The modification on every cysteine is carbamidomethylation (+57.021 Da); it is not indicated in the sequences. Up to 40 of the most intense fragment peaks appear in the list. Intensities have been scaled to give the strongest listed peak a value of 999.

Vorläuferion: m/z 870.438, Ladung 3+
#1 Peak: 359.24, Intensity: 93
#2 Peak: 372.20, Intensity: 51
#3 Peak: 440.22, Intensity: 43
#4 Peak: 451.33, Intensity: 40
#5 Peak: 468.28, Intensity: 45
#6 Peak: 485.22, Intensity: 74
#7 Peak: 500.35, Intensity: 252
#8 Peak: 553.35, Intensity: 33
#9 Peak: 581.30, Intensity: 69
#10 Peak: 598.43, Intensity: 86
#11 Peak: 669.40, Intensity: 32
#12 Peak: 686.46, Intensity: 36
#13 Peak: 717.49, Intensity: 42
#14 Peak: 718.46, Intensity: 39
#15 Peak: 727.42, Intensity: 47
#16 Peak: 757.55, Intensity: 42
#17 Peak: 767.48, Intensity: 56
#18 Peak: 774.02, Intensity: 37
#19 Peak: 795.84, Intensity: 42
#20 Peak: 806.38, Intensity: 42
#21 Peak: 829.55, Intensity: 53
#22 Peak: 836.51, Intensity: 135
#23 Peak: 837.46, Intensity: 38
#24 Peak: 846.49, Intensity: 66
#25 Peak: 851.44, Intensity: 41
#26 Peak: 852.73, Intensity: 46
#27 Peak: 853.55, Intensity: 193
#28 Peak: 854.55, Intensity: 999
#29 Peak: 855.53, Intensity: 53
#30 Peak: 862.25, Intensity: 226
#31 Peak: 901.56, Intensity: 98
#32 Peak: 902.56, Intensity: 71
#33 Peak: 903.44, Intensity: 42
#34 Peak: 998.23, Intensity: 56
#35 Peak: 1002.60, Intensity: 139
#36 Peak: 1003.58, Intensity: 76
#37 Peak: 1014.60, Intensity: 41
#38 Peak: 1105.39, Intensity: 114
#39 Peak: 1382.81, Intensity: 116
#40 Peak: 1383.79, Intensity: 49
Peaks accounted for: 901.56 is y8, 451.33 is y8++, 1002.60 is y9 +T, 774.02 is y14++, 717.49 is b8, 359.24 is b8++, 854.55 is b18++, 598.43 is b7-H2O or y5-H2O, 902.56 is y8 isotope, 1003.58 is y9 isotope
ID: GGTSVTLTASSTN[Deamidated]DKSVTPTSLEQAR (prob. 0.25) or GGTSVTLTASSTNDKSVTPTSLEQ[Deamidated]AR (prob. 0.20) or something else (prob. 0.55)
Localization is not certain.
Neutral mass: 2608.292 Da

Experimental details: Taxonomy: Cutibacterium granulosum DSM 20700. Proteolytic enzyme: trypsin. Recorded with CID fragmentation (instrument: Orbitrap Fusion Lumos). Expect fragment mass errors of up to 0.5 m/z.